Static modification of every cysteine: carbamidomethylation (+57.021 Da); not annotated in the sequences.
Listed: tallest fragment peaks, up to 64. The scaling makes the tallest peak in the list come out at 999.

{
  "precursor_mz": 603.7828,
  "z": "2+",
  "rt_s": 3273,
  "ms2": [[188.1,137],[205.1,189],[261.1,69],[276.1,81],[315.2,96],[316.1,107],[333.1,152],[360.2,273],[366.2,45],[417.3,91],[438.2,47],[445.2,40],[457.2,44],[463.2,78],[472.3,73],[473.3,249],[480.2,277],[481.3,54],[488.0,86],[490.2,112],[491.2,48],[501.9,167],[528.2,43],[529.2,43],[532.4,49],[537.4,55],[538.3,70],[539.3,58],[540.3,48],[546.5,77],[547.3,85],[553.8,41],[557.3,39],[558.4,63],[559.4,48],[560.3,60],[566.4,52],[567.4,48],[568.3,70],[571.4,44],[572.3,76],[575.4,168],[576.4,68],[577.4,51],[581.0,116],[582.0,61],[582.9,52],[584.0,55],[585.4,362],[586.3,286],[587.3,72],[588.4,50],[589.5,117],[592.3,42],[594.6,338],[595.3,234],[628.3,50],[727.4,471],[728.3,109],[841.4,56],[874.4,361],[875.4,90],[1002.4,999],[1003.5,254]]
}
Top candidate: DIHDFVFQW [near certain, 99%]
PTMs: none
Chemical formula: C59H75N13O15
Calculated mass: 1205.5506 Da
Explained intensity: 50%
Bonds covered: 6 of 8
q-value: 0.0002
Observed mass: 1205.551 Da
Peak assignments: y1 +W 205.1, y2 +Q 333.1, y3 +F 480.2, y6 +DFV 841.4, y7^2 +H 490.2, b3 +DIH 366.2, b5 +DF 628.3, b6 +V 727.4, b7 +F 874.4, b8 +Q 1002.4, b8^2 501.9, y1-NH3 188.1, y2-H2O 315.2, y2-NH3 316.1, parent-H2O^2 594.6, b6 iso1 728.3, b7 iso1 875.4, b8 iso1 1003.5

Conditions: Sample conditions: run type: standard; material: synthetic tryptic peptide pool. The fragmentation method was CID, and the measurements were made on Orbitrap Fusion ETD. The fragment scans are low resolution (about ±0.5 m/z). Material: synthetic peptides.